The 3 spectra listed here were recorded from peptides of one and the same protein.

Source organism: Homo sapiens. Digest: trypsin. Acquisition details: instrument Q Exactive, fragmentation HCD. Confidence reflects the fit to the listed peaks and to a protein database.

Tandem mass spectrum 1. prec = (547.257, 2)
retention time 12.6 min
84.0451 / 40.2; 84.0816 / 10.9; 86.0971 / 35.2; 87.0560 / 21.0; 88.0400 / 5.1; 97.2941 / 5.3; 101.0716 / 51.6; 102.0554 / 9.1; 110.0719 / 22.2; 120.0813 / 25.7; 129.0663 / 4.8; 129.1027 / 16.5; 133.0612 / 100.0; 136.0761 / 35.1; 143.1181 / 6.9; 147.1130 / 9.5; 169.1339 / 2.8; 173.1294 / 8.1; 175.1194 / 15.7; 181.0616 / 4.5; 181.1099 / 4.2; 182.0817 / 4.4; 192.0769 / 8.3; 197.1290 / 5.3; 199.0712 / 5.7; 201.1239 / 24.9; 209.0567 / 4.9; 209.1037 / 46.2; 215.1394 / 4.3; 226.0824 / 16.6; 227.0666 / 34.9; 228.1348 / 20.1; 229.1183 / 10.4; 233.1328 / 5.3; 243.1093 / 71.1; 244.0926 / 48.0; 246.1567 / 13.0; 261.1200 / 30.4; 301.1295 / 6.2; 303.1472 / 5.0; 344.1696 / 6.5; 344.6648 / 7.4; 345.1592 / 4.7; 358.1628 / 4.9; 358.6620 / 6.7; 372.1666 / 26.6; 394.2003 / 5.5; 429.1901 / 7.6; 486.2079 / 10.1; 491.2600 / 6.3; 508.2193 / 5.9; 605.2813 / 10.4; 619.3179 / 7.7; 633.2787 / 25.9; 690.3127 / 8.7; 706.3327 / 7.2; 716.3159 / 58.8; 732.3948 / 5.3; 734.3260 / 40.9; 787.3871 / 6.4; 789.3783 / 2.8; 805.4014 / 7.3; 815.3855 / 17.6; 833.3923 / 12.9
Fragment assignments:
133.0612  y1+
261.1200  y2+
209.1037  b2+
372.1666  b3+
429.1901  b4+
486.2079  b5+
633.2787  b6+
734.3260  b7+
833.3923  b8+
243.1093  y2-H2O+
244.0926  y2-NH3+
716.3159  b7-H2O+
358.6620  b7-H2O++
815.3855  b8-H2O+
181.1099  a2+
344.1696  a3+
605.2813  a6+
706.3327  a7+
805.4014  a8+
173.1294  internal-TV-CO
201.1239  internal-TV
228.1348  internal-VQ
301.1295  internal-HY
84.0451  Q-NH3 immonium
87.0560  N immonium
101.0716  Q immonium
110.0719  H immonium
120.0813  F immonium
136.0761  Y immonium
Proposed peptides:
* AHYGGFTVQN, probability 0.99

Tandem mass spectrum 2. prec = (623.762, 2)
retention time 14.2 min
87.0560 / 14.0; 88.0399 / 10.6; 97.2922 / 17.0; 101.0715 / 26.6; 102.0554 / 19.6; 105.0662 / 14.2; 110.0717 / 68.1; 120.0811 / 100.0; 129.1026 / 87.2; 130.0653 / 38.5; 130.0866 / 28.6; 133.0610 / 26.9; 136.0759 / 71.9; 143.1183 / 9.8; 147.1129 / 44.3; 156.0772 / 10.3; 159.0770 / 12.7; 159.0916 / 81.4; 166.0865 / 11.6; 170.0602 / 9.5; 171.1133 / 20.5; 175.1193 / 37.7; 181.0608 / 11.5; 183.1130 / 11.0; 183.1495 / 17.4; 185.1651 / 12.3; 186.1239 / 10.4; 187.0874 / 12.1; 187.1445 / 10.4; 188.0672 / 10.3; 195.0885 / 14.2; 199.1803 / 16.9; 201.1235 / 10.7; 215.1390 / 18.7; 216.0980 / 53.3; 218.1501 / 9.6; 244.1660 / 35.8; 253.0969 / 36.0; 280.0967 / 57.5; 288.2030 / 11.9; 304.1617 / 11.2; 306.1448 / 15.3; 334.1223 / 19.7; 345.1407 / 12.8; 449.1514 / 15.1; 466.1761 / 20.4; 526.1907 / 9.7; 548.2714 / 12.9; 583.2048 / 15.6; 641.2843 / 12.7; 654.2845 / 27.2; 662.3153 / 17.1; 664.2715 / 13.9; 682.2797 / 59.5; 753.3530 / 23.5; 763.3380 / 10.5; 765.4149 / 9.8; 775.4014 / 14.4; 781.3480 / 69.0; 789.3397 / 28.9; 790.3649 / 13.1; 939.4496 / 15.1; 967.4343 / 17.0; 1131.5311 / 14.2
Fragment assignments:
133.0610  y1+
280.0967  y2+
466.1761  y3+
195.0885  b2+
526.1907  b5+
682.2797  b7+
781.3480  b8+
967.4343  b9+
216.0980  y2-CH4SO+
449.1514  y3-NH3+
664.2715  b7-H2O+
763.3380  b8-H2O+
654.2845  a7+
753.3530  a8+
87.0560  N immonium
88.0399  D immonium
110.0717  H immonium
159.0916  W immonium
Proposed peptides:
* HGTDDGVVWM[Oxidation]N, probability 0.99

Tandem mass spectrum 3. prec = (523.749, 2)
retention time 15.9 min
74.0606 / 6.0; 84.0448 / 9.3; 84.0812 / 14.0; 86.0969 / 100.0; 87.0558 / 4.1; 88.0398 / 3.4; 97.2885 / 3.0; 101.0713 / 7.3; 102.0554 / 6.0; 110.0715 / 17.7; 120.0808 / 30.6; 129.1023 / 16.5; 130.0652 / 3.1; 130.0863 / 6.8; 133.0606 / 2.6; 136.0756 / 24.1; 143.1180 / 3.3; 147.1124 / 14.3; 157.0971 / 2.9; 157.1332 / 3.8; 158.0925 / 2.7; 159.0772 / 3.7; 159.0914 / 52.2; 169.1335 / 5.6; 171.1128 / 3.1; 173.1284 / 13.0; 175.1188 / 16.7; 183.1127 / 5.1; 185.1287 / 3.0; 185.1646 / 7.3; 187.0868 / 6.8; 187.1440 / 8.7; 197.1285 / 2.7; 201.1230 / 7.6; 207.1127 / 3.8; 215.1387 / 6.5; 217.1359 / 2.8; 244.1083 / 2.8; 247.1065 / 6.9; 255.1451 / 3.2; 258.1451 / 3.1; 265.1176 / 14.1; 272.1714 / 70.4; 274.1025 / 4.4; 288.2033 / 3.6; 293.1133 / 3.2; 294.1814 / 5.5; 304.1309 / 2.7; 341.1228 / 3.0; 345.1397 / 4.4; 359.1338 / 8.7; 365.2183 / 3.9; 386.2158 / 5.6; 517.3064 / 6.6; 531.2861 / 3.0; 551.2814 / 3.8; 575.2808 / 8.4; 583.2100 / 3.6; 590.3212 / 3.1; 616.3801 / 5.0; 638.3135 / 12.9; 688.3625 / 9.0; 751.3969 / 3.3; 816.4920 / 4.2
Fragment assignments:
175.1188  y1+
272.1714  y2+
575.2808  y5+
688.3625  y6+
359.1338  b3+
158.0925  y1-NH3+
255.1451  y2-NH3+
341.1228  b3-H2O+
88.0398  a1+
187.1440  internal-LT-CO
197.1285  internal-LT-H2O
215.1387  internal-LT
244.1083  internal-GW
74.0606  T immonium
86.0969  L/I immonium
159.0914  W immonium
Proposed peptides:
* DGWLTSDPR, probability 0.95

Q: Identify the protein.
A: Fibrinogen beta chain (FGB, P02675).

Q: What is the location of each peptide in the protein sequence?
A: AHYGGFTVQN (354-363), DGWLTSDPR (413-421), HGTDDGVVWMN (459-469).

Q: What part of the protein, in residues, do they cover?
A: They cover 6% of the protein, 30 of its 491 residues.